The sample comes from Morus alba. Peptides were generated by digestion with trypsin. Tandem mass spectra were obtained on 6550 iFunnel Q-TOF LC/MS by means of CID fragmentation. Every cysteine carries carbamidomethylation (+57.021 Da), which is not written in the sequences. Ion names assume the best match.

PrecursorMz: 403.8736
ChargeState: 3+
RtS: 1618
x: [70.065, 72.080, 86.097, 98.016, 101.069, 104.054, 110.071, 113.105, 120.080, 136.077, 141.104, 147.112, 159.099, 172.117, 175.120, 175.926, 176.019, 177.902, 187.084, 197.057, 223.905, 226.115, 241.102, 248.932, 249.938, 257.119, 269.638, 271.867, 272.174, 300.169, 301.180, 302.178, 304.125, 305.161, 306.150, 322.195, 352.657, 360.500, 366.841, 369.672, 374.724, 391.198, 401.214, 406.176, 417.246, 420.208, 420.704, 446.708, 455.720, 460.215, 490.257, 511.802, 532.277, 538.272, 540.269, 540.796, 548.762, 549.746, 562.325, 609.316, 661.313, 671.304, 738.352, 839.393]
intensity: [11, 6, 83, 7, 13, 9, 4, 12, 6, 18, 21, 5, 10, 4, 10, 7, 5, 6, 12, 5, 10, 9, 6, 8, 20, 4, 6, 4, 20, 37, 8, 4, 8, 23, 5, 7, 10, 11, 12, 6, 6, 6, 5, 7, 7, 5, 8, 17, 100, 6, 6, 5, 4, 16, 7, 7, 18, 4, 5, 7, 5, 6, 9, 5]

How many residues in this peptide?
Peptide length = 10 residues.

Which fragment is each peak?
175.12: y1 +R, 401.21: y3 +PE, 538.27: y4 +H, 269.64: y4++, 609.32: y5 +A, 305.16: y5++, 738.35: y6 +E, 839.39: y7 +T, 420.21: y7++, 455.72: y8++ +A, 548.76: y9++ +W, 300.17: b2 +LW, 272.17: a2, 70.07: imm P, 86.10: imm L/I, 110.07: imm H

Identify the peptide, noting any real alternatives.
LWATEAHPER
Confidence: 0.99

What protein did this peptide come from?
Putative NAD(P)H-dependent oxidoreductase 1 (L484_012247, W9RMY9, Morus notabilis), residues 87 to 96.

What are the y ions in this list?
y1, y3, y4, y5, y6, y7, y8 and y9.

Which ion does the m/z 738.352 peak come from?
m/z 738.352 corresponds to y6, i.e. the last 6 residues (EAHPER), charge 1+.

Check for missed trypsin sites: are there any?
No.